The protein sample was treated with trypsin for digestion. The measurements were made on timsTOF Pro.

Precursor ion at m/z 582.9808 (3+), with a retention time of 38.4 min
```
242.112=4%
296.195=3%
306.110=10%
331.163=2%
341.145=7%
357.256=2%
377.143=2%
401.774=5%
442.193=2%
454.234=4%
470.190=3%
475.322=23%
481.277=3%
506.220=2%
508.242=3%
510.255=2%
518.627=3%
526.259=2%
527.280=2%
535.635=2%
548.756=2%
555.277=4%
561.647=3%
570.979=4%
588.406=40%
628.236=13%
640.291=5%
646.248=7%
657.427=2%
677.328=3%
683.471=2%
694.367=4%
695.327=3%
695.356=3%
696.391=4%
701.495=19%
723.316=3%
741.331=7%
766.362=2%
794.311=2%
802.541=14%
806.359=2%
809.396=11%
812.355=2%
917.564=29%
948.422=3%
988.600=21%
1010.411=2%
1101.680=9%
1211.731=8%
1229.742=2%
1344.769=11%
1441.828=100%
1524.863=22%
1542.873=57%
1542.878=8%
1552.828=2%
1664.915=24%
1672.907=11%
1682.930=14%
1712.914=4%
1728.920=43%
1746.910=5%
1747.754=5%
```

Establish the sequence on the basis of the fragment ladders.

Precursor: m/z 582.9808; charge: 3+; neutral mass: 1745.921 Da.

y-ion ladder, read starting at the C-terminus, from H2O plus a proton (19.018):
y ion 475.322: +456.304 = a gap of unknown composition
y ion 588.406: +113.084 = L/I
y ion 701.495: +113.089 = L/I
y ion 802.541: +101.046 = T
y ion 917.564: +115.023 = D
y ion 988.600: +71.036 = A
y ion 1101.680: +113.080 = L/I
y ion 1229.742: +128.062 = Q
y ion 1344.769: +115.027 = D
y ion 1441.828: +97.059 = P
y ion 1542.873: +101.045 = T
The gap from the last y ion to the whole peptide (MH+) is 204.05, which corresponds to perhaps G + M(+15.99) (order unknown)

b ions, from the N-terminus, starting at a proton (1.007):
b ion 306.110: +305.103 = a gap of unknown composition
b ion 646.248: +340.138 = a gap of unknown composition

Together the steps give {204.05}TPDQLADTLL{456.304}, with each open stretch written as its mass. L = Leu or Ile.

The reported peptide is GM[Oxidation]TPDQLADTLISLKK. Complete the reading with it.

Gap 204.05 -> GM[Oxidation] (204.057)
Gap 456.304 -> SLKK (456.306)
The whole peptide comes to 1745.923 Da, against 1745.921 measured.

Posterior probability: 99%
Fragment assignments: 242.112 -> b_3-CH4SO, 306.110 -> b_3, 341.145 -> int PDQ, 401.774 -> y_7 2+, 442.193 -> int TPDQ, 475.322 -> y_4, 481.277 -> y_13 3+, 561.647 -> precursor-CH4SO 3+, 588.406 -> y_5, 628.236 -> b_6-H2O, 640.291 -> int PDQLAD, 646.248 -> b_6, 683.471 -> y_6-H2O, 701.495 -> y_6, 802.541 -> y_7, 812.355 -> b_8-H2O, 917.564 -> y_8, 988.600 -> y_9, 1101.680 -> y_10, 1211.731 -> y_11-H2O, 1229.742 -> y_11, 1344.769 -> y_12, 1441.828 -> y_13, 1524.863 -> y_14-H2O, 1542.873 -> y_14